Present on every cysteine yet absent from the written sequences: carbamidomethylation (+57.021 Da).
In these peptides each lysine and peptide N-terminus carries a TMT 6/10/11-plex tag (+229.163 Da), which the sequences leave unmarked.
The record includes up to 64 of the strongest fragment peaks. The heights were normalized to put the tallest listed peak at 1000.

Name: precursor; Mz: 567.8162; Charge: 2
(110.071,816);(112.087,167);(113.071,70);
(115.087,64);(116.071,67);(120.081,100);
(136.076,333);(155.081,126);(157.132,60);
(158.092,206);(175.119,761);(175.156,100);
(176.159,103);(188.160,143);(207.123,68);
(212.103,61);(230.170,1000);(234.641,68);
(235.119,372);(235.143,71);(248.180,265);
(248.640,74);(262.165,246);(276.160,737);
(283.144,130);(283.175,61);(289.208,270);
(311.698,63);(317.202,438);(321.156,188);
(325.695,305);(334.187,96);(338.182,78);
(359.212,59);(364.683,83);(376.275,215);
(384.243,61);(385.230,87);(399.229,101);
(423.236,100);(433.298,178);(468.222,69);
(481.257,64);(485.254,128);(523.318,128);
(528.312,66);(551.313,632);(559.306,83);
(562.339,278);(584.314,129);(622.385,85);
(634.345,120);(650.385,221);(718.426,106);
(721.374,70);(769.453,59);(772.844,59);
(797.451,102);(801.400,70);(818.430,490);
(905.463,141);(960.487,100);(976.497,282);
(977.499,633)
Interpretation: SPHVFYR
Confidence in the match: 0.99
Alternatives: none
Mods: only the fixed ones
Molecular formula: C51[13C]4H80N13[15N]O12
Precursor mass error: -0.5 ppm
Bonds covered: 6 of 6
Fragment matches:
  110.071 immonium H
  112.087 immonium R-NH3
  120.081 immonium F
  136.076 immonium Y
  158.092 y1-NH3
  175.119 y1
  207.123 internal PH-CO
  230.170 tag ion
  235.119 internal PH
  289.208 a1
  317.202 b1
  321.156 y2-NH3
  325.695 b4²⁺
  334.187 internal PHV
  338.182 y2
  399.229 b5²⁺
  468.222 y3-NH3
  481.257 internal PHVF
  485.254 y3
  523.318 a3
  551.313 b3
  559.306 p-NH3²⁺
  584.314 y4
  622.385 a4
  650.385 b4
  721.374 y5
  769.453 a5
  797.451 b5
  801.400 y6-NH3
  818.430 y6

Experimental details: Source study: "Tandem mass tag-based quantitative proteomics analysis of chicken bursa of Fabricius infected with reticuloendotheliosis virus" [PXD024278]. This sample is of Gallus gallus origin. Bursa ground in liquid nitrogen, TCA/acetone precipitation, SDS lysis, trypsin digestion, TMT labelling and pooling, high-pH reversed-phase fractionation into 6 fractions; nanoLC (EASY-nLC 1000) Q Exactive Plus DDA. Sample details: strain: specific-pathogen-free chicken; material: bursa of Fabricius; fraction: 5. Proteins were subjected to digestion with trypsin. Mass spectrometer: Q Exactive Plus. Fragmentation method: HCD.